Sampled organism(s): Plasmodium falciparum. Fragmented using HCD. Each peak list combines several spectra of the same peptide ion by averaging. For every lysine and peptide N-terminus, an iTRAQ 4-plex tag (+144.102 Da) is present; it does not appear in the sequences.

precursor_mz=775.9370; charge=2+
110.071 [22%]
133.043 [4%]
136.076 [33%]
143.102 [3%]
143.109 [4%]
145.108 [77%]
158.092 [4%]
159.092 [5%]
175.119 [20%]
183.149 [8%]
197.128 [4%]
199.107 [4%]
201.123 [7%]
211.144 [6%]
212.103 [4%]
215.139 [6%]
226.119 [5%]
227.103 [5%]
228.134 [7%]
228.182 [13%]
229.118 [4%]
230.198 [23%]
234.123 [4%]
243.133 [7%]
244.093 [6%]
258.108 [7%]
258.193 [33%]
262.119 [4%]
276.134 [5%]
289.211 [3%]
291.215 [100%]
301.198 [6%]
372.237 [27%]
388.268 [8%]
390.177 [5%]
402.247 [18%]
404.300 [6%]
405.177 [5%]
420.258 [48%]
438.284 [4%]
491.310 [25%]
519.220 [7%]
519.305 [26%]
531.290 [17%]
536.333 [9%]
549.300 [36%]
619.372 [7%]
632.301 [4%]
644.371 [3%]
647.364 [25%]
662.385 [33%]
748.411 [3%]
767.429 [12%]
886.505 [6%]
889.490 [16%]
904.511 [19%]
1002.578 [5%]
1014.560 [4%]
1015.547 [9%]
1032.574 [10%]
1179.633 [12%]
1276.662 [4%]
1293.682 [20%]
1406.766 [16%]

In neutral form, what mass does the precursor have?
It comes to 1549.859 Da, via (m/z − 1.00728) × 2.

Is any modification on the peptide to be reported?
Nope.

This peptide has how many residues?
Residues: 10.

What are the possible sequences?
INFQELLEEK, 0.99

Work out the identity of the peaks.
tag ion = 145.108 | EL-CO internal = 215.139 | a1 = 230.198 | NF-CO internal = 234.123 | EL internal = 243.133 | QE internal = 258.108 | b1 = 258.193 | NF internal = 262.119 | FQ internal = 276.134 | y1 = 291.215 | b2 = 372.237 | NFQ internal = 390.177 | y2-H2O = 402.247 | FQE internal = 405.177 | y2 = 420.258 | a3 = 491.310 | NFQE internal = 519.220 | b3 = 519.305 | y3-H2O = 531.290 | y3 = 549.300 | a4 = 619.372 | y4-H2O = 644.371 | b4 = 647.364 | y4 = 662.385 | parent-NH3(2+) = 767.429 | y6-H2O = 886.505 | b6 = 889.490 | y6 = 904.511 | b7 = 1002.578 | y7-H2O = 1014.560 | y7-NH3 = 1015.547 | y7 = 1032.574 | y8 = 1179.633 | y9-NH3 = 1276.662 | y9 = 1293.682

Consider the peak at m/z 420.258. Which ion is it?
The peak at m/z 420.258 is assigned to y2, which represents the last 2 residues (EK), charge 1+.

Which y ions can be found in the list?
y1, y2, y3, y4, y6, y7, y8 and y9.

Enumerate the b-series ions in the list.
b1, b2, b3, b4, b6 and b7.